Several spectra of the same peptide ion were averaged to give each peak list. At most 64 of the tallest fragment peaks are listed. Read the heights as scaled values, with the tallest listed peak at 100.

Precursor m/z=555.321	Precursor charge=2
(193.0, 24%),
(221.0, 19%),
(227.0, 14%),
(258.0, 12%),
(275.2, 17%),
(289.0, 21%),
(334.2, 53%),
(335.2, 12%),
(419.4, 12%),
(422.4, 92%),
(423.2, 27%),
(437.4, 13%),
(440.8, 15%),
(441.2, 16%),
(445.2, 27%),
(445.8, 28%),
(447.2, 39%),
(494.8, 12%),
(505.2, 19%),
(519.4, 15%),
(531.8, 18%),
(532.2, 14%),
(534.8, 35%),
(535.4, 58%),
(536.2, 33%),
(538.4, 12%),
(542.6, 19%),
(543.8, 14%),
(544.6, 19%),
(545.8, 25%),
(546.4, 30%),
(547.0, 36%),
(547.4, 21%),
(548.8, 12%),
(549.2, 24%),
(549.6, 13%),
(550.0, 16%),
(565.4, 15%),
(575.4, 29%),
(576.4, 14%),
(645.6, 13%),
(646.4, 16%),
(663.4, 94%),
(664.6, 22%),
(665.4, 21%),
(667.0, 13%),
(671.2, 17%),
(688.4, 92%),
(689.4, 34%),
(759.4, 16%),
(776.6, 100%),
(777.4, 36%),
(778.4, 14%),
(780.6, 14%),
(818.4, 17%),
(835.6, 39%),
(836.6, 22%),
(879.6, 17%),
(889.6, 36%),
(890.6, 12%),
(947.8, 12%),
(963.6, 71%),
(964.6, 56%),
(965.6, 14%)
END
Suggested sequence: GYILQLFQK - very high, 99%
PTMs: none | Elemental formula: C54H84N12O13 | Matched intensity: 54% | Residues whose order the peaks leave open: G1-Y2
Annotation: 275.2 is y2, 422.4 is y3, 535.4 is y4, 663.4 is y5, 776.6 is y6, 889.6 is y7, 334.2 is b3, 447.2 is b4, 575.4 is b5, 688.4 is b6, 835.6 is b7, 963.6 is b8, 646.4 is y5-NH3, 546.4 is parent-H2O^2, 423.2 is y3 13C, 576.4 is b5 13C, 664.6 is y5 13C, 689.4 is b6 13C, 777.4 is y6 13C, 836.6 is b7 13C, 890.6 is y7 13C

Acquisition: Organism: Danio rerio. Acquired with CID fragmentation. Low-resolution MS/MS; allow 0.5 m/z on fragment masses.